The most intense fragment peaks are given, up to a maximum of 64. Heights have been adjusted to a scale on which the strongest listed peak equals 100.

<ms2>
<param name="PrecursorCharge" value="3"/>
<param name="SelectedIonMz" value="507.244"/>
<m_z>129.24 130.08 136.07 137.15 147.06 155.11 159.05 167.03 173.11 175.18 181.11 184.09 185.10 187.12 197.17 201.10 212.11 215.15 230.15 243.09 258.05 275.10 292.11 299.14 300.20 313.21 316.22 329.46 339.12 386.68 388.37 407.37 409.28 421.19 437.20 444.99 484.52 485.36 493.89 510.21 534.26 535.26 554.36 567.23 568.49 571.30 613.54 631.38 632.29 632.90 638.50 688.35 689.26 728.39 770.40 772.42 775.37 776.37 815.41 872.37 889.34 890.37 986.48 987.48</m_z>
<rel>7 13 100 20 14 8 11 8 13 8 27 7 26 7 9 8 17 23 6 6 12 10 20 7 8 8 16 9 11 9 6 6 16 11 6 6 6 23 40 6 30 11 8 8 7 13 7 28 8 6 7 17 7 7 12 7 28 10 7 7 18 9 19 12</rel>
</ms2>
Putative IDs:
1) YQELPNSGPPHDR(+10)	0.99
Monoisotopic mass: 1518.7091 Da | Explained intensity: 48% | Bonds covered: 7 of 12 | Source protein: Interferon-induced, double-stranded RNA-activated protein kinase (EIF2AK2, P19525) | Residues: 27-39 | Protein's organism: Homo sapiens | Stretches of unproven order: Y1-Q2, L4-N6, G8-P10
Fragment matches: 136.07 [imm Y], 185.10 [y(1)], 275.10 [b(2)-NH3], 292.11 [b(2)], 300.20 [y(2)], 316.22 [y(5)²⁺ or b(5)²⁺], 388.37 [y(7)²⁺], 421.19 [b(3)], 437.20 [y(3)], 493.89 [y(9)²⁺ or b(9)²⁺], 534.26 [y(4) or b(4)], 631.38 [y(5) or b(5)], 688.35 [y(6)], 689.26 [y(6) M+1], 728.39 [b(6)-NH3], 775.37 [y(7)], 776.37 [y(7) M+1], 815.41 [b(7)-NH3], 889.34 [y(8) or b(8)], 986.48 [y(9) or b(9)]

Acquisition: Organism: Homo sapiens. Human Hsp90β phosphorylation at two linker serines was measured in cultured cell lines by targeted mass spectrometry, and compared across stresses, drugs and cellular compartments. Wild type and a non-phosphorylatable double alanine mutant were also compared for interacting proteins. Data acquired on Orbitrap Fusion. Fragment tolerance: 0.5 m/z.